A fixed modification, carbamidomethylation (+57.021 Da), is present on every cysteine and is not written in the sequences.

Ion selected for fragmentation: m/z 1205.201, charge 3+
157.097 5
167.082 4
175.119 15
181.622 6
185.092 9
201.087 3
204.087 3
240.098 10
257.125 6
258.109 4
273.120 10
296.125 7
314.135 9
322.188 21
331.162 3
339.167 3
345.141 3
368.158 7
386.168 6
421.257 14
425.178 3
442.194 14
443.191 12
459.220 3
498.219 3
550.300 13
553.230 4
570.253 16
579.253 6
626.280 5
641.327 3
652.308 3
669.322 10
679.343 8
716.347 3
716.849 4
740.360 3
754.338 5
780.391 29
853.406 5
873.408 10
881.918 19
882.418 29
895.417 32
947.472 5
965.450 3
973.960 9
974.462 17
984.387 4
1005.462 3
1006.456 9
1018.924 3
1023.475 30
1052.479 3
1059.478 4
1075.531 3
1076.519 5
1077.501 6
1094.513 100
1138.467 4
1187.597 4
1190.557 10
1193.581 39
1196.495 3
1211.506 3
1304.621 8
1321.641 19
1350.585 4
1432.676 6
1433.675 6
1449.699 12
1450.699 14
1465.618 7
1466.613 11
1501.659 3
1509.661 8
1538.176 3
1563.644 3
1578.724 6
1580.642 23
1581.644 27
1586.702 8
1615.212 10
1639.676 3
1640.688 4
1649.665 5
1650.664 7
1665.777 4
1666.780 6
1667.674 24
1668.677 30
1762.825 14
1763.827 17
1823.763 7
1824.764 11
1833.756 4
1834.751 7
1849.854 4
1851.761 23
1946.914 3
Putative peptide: [Acetyl]-ASGQGPGPPRQDCDDSPSPSEQQVAQDTEEVFR
ID confidence: 0.99
Mods: acetylation on the N-terminus
Molecular formula: C147H225N45O60S
Monoisotopic mass: 3612.5659 Da
Bond coverage: 26 of 32
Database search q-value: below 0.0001
Source protein: Bcl-2 homologous antagonist/killer (Bak1, A1E3K4)
Protein positions: 2-34
Species: Cricetulus griseus
Order not fixed by the main ion series: A1-S2, P6-R10, S20-E21
Assignments:
* 175.119 = y1
* 322.188 = y2
* 421.257 = y3
* 550.300 = y4
* 679.343 = y5
* 780.391 = y6
* 895.417 = y7
* 1023.475 = y8
* 1094.513 = y9
* 1193.581 = y10
* 1321.641 = y11
* 1449.699 = y12
* 1665.777 = y14
* 1762.825 = y15
* 881.918 = y15^2
* 1849.854 = y16
* 1946.914 = y17
* 973.960 = y17^2
* 201.087 = b2
* 258.109 = b3
* 386.168 = b4
* 443.191 = b5
* 947.472 = b10
* 1075.531 = b11
* 1190.557 = b12
* 1350.585 = b13
* 1465.618 = b14
* 1580.642 = b15
* 1667.674 = b16
* 1851.761 = b18
* 1005.462 = y8-H2O
* 1006.456 = y8-NH3
* 1304.621 = y11-NH3
* 1432.676 = y12-NH3
* 716.347 = y12-H2O^2
* 873.408 = y15-NH3^2
* 965.450 = y17-NH3^2
* 240.098 = b3-H2O
* 368.158 = b4-H2O
* 425.178 = b5-H2O
* 579.253 = b7-H2O
* 1649.665 = b16-H2O
* 1833.756 = b18-H2O
* 1138.467 = b22-NH3^2
* 1639.676 = a16
* 1823.763 = a18
* 157.097 = int(SP-CO)
* 167.082 = int(SP-H2O)
* 185.092 = int(SP)
* 257.125 = int(QQ)
* 273.120 = int(SGQ)
* 296.125 = int(PSE-H2O)
* 314.135 = int(PSE)
* 345.141 = int(SEQ)
* 442.194 = int(PSEQ)
* 498.219 = int(PSPSE)
* 570.253 = int(PSEQQ)
* 626.280 = int(PSPSEQ)
* 669.322 = int(PSEQQV)
* 716.849 = y12-H2O^2 13C
* 882.418 = y15^2 13C
* 974.462 = y17^2 13C
* 1433.675 = y12-NH3 13C
* 1450.699 = y12 13C
* 1466.613 = b14 13C
* 1581.644 = b15 13C
* 1640.688 = a16 13C
* 1650.664 = b16-H2O 13C
* 1666.780 = y14 13C
* 1668.677 = b16 13C
* 1763.827 = y15 13C
* 1824.764 = a18 13C
* 1834.751 = b18-H2O 13C

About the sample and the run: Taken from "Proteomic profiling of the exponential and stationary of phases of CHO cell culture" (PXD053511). The sample analysed here came from Cricetulus griseus. Recorded for this sample: strain: CHO-K1GS (non-antibody producing); material: cell pellet; medium: CD FortiCHO with 4 mM L-glutamine; treatment: cycloheximide before harvest; dose: 100 µg/ml for 5 min; time: 96 h (exponential phase). Proteins were proteolysed with trypsin. Spectra from Orbitrap Eclipse, fragmentation method HCD.